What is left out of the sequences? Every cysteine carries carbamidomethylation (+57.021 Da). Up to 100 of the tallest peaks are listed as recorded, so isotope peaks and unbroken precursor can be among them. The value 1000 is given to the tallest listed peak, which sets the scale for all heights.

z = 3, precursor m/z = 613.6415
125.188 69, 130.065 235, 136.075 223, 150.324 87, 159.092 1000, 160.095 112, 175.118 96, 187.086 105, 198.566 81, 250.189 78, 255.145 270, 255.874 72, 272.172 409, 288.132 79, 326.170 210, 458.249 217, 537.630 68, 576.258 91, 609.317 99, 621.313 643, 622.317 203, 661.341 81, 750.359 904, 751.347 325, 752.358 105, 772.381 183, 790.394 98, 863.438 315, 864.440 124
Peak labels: 159.092 immonium W | 750.359 y5 | 621.313 y4 | 272.172 y2 | 863.438 y6 | 255.145 y2-NH3 | 136.075 immonium Y | 458.249 y3 | 326.170 PLD internal | 622.317 y4 isotope | 772.381 b7-H2O | 864.440 y6 isotope | 160.095 immonium W isotope | 790.394 b7 | 175.118 y1 | 576.258 b5 | 288.132 TW internal
Leading candidate: YPLDSLTWIEYWPR (almost certain)
Mods: none | Elemental formula: C90H123N19O23 | Precursor mass error: -0.7 ppm | Backbone bonds with an ion: 8 of 13 | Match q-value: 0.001 | Protein match: Complement C5 (C5, P01031) | Location: 1637-1650 | Termini: one end was not made by the enzyme | Stretches of unproven order: Y1-S5, L6-T7

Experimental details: The sample was obtained from Homo sapiens. The sample: material: L-PRF conditioned medium; extract: conditioned medium, 3 kDa ultrafiltration. The proteins underwent trypsin digestion. Peptides were fragmented with HCD and the spectra were recorded on LTQ Orbitrap Elite.